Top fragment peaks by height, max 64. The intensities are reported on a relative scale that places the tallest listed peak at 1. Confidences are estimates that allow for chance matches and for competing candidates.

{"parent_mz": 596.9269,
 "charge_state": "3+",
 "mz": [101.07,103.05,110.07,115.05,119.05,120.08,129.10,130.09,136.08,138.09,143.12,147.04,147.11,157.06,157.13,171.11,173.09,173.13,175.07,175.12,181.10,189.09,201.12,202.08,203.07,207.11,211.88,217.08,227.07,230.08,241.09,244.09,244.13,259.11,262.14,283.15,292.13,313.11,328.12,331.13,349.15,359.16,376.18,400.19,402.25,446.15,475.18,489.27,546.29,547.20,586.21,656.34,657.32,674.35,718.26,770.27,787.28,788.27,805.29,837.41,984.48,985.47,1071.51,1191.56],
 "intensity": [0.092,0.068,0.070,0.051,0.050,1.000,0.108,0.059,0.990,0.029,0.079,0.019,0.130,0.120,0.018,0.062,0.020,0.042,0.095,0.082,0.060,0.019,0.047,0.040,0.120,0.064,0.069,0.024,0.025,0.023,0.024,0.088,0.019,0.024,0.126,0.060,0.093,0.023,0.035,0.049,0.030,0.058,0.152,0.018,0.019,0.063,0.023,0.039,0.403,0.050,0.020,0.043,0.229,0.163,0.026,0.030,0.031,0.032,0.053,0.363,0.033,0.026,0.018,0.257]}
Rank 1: SDQDTGNSFYQGLNDK (99%)
Modified residues: none
Chemical formula: C74H109N21O31
Monoisotopic mass: 1787.7598 Da
Error: -0.5 ppm
Matched intensity: 80%
Bond coverage: 13 of 15
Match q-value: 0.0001
Species: Bacillus subtilis
Residues the ladder does not order: S1-D2, G6-N7
Fragment matches: 120.08 Imm-F; 136.08 Imm-Y; 546.29 y(5); 837.41 y(7); 657.32 y(6)-NH3; 674.35 y(6); 376.18 y(3); 147.11 y(1); 262.14 y(2); 203.07 b(2); 129.10 y(1)-H2O; 175.07 a(2); 292.13 int. YQ; 101.07 Imm-Q; 244.09 int. DQ; 143.12 int. GL-CO; 446.15 b(4); 171.11 int. GL; 130.09 y(1)-NH3; 359.16 y(3)-NH3; 805.29 b(8); 547.20 b(5); 331.13 b(3); 656.34 y(6)-H2O; 202.08 int. NS; 489.27 y(4); 984.48 y(8); 788.27 b(8)-NH3; 787.28 b(8)-H2O; 349.15 int. NSF; 718.26 b(7); 241.09 int. GNS-H2O; 217.08 int. DT; 259.11 int. GNS; 230.08 int. ND; 313.11 b(3)-H2O; 586.21 b(6)-H2O; 189.09 int. DT-CO; 244.13 y(2)-H2O; 400.19 int. GLND; 1071.51 y(9)

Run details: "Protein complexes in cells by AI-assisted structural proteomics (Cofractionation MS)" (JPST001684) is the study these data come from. This sample is of Bacillus subtilis subsp. subtilis str. 168 origin. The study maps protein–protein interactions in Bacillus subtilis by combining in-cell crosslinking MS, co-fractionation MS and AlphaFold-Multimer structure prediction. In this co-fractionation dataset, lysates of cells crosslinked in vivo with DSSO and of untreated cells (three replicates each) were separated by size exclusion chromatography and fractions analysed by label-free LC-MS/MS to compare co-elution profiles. Recorded for this sample: strain: 168. The proteins were cleaved with trypsin. Data were collected on Q Exactive.